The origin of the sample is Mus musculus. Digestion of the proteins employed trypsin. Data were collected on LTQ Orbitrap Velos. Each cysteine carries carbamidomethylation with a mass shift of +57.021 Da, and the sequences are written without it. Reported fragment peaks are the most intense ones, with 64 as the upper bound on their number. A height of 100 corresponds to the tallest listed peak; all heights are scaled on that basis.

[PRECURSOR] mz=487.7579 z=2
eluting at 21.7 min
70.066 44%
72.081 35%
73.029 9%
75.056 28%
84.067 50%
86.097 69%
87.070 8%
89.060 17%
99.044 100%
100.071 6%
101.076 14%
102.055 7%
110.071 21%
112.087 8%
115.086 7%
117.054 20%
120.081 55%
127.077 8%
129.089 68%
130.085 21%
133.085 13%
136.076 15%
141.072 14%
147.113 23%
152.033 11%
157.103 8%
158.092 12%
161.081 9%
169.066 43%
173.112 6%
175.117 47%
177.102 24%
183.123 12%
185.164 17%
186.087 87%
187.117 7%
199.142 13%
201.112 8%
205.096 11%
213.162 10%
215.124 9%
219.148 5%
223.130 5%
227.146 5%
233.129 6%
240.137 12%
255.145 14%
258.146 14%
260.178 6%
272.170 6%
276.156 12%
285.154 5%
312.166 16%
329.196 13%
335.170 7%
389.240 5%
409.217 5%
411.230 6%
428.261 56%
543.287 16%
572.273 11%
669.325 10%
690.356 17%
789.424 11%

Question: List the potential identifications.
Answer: {"GQVFDVGPR": "almost certain, 99%"}

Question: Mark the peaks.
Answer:
imm P: 70.066
imm V: 72.081
imm R-NH3: 112.087
imm F: 120.081
a2: 158.092
y1: 175.117
b2: 186.087
y2-NH3: 255.145
y2: 272.170
b3: 285.154
y3-NH3: 312.166
y3: 329.196
y4-NH3: 411.230
y4: 428.261
y5: 543.287
y6: 690.356
y7: 789.424

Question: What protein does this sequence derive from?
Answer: Mitogen-activated protein kinase 1 (Mapk1, P63085), residues 14 to 22; it is shared, with other genes numbering 1.

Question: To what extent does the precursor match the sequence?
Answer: The expected m/z is 487.7563, making the error +3.2 ppm.